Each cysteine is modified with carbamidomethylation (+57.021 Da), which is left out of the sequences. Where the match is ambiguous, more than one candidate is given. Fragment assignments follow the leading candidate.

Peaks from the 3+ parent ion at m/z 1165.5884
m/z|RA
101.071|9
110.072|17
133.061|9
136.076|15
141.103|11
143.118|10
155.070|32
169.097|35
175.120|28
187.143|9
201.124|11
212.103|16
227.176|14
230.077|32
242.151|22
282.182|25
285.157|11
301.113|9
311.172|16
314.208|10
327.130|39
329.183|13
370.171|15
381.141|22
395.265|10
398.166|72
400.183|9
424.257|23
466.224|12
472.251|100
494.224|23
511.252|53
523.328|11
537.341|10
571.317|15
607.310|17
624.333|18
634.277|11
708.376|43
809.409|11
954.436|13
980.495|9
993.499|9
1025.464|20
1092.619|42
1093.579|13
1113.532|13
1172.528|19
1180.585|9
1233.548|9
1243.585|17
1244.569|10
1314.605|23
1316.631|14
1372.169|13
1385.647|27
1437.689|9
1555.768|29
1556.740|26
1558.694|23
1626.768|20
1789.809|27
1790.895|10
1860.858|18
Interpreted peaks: Imm-Q 101.071, Imm-H 110.072, Imm-Y 136.076, internal-PA-CO 141.103, internal-PA 169.097, y1+ 175.120, internal-NP 212.103, internal-LL 227.176, b2+ 230.077, internal-LQ 242.151, internal-PAL 282.182, internal-GQV 285.157, internal-DGQ 301.113, b3+ 327.130, a4+ 370.171, b4-NH3+ 381.141, internal-PALL 395.265, b4+ 398.166, internal-VDGQ 400.183, y4+ 472.251, b5-NH3+ 494.224, b5+ 511.252, y5+ 571.317, b6-NH3+ 607.310, b6+ 624.333, y6+ 708.376, b8+ 809.409, y8+ 954.436, y19++ 980.495, y9+ 1025.464, y10+ 1172.528, y11+ 1243.585, y12+ 1314.605, y27++ 1372.169, y13+ 1385.647, y15+ 1555.768
Rank 1: DNPALLQGLN(+0.98)VVDGQVAYAGIAAAFAMDHVPAER, probability 35% / DNPALLQGLNVVDGQVAYAGIAAAFAMDHVPAER with an M+1 precursor, probability 35% / DNPALLQGLNVVDGQ(+0.98)VAYAGIAAAFAMDHVPAER, probability 20%
From protein: Alanine dehydrogenase (A1356_18070, A0A291IIK5)
Neutral mass: 3493.743 Da

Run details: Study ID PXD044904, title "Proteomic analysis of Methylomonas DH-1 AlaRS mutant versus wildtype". Organism: Methylomonas sp. The study asks why a single-point mutation (L219M) in alanyl-tRNA synthetase raises lactate tolerance in the methanotroph Methylomonas sp. DH-1. Whole-cell proteomes of strains carrying wild-type AlaRS or AlaRS L219M were compared under normal growth and lactate stress. Proteins were proteolysed with trypsin. Measured on Q Exactive Plus (HCD).